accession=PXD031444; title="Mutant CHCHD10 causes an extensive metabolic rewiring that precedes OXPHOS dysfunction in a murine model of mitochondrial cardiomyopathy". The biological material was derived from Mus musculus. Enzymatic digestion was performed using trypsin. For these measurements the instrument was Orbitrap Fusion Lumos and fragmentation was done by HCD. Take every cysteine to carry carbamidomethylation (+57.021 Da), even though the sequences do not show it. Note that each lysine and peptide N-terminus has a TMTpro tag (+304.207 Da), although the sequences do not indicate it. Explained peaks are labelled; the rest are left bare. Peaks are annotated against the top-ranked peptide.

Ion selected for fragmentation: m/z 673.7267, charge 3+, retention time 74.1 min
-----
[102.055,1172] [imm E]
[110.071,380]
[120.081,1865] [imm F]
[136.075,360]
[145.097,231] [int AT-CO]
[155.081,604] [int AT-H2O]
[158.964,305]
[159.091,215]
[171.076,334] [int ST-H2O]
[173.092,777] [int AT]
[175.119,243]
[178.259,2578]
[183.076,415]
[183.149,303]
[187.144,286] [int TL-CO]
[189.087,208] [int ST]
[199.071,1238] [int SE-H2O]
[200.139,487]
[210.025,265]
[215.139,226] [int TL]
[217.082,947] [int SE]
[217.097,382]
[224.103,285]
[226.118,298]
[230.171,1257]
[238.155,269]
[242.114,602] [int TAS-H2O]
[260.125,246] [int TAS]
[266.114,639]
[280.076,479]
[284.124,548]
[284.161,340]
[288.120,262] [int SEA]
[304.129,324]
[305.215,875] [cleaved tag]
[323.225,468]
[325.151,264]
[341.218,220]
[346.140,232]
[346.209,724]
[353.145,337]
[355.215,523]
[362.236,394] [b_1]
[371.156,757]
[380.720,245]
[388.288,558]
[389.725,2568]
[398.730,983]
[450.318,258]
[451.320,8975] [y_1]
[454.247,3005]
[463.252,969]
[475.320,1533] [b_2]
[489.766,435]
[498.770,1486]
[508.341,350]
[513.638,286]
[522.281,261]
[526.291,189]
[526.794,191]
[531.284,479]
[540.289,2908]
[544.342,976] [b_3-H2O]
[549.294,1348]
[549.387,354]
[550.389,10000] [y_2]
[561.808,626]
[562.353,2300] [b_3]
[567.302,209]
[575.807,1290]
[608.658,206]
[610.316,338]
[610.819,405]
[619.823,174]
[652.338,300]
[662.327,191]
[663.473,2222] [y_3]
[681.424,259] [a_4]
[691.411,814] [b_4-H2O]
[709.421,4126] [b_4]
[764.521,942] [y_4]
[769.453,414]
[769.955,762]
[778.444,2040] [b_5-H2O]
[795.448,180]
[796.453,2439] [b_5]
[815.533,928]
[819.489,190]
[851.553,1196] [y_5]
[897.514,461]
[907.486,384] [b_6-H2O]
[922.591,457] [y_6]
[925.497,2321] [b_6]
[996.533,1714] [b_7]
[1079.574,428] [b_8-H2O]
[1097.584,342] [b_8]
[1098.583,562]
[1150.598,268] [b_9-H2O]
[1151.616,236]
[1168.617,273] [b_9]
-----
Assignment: GLSFSEATASTLVK (confidence 99%)
PTMs: only the fixed ones; Elemental formula: C78[13C]14H153N17[15N]4O28; Precursor error: +1.9 ppm; Cleavages seen: 13 of 13; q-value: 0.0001; From protein: Gamma-adducin (Add3, Q9QYB5); Position in protein: 178-191; Precursor neutral mass: 2018.158 Da